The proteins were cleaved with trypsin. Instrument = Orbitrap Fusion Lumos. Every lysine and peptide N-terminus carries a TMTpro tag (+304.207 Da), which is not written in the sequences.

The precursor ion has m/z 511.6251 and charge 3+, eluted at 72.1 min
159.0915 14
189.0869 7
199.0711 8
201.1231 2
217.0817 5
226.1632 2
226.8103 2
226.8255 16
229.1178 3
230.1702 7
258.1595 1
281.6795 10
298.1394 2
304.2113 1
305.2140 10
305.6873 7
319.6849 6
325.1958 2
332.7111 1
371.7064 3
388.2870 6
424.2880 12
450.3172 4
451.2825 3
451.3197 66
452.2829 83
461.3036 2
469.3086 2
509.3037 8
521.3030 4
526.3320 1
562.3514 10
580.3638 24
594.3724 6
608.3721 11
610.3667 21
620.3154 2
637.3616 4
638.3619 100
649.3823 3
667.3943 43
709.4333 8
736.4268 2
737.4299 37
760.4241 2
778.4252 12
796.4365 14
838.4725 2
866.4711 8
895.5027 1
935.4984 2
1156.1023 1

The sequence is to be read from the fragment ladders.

Charge 3+ and m/z 511.6251 put the neutral mass of the precursor at 1531.853 Da.

y ladder (C-terminus first), start = water + proton (19.018):
y1 451.3197: +432.3019 = K(+304.21)
y2 580.3638: +129.0441 = E
y3 667.3943: +87.0305 = S
y4 796.4365: +129.0422 = E
y5 895.5027: +99.0662 = V
Step from the last y ion to MH+: 637.36 = a gap (could be F + W, after taking off the terminal +304.21, in either order)

b series read N-terminus first; origin at a proton (1.007):
b1 452.2829: +451.2756 = F with the terminal +304.21
b2 638.3619: +186.0790 = W
b3 737.4299: +99.0680 = V
b4 866.4711: +129.0412 = E
MH+ less water exceeds the last b ion by 648.38, corresponding to a stretch that the mass alone does not identify

The peptide FWVESEK is the match, with a theoretical mass of 1531.853 Da.

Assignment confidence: 0.99
Ions assigned: imm W at 159.0915, internal-ES-CO at 189.0869, internal-ES-H2O at 199.0711, internal-VE-CO at 201.1231, internal-ES at 217.0817, y1^2 at 226.1632, internal-VE at 229.1178, y2-H2O^2 at 281.6795, cleaved tag at 305.2140, y3-H2O^2 at 325.1958, a1 at 424.2880, y1 at 451.3197, b1 at 452.2829, y2-H2O at 562.3514, y2 at 580.3638, a2 at 610.3667, b2 at 638.3619, y3-H2O at 649.3823, y3 at 667.3943, a3 at 709.4333, b3 at 737.4299, y4-H2O at 778.4252, y4 at 796.4365, a4 at 838.4725, b4 at 866.4711, y5 at 895.5027, b5-H2O at 935.4984